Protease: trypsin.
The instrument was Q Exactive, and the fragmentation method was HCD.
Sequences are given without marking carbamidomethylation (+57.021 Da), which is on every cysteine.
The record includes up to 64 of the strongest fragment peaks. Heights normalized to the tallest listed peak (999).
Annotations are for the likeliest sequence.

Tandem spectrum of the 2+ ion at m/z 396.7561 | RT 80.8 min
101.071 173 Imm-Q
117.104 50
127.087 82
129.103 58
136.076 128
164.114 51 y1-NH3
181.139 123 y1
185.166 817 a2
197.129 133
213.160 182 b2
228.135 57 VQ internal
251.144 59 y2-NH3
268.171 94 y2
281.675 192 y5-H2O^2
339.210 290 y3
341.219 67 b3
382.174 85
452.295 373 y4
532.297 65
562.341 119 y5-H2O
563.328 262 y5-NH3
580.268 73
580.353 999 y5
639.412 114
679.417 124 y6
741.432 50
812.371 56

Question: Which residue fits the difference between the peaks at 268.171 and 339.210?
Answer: They sit 71.039 apart, and that matches alanine (A) (residue mass 71.037).

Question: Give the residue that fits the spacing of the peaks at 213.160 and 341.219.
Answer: That is a gap of 128.059, so it matches glutamine (Q) (residue mass 128.059).

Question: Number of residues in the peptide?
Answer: 7 residues long.

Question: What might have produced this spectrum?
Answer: LVQIASR(+6.02)
Confidence: very high

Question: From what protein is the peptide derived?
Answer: Heterogeneous nuclear ribonucleoprotein U-like protein 2 (HNRNPUL2, Q1KMD3), residues 522 to 528.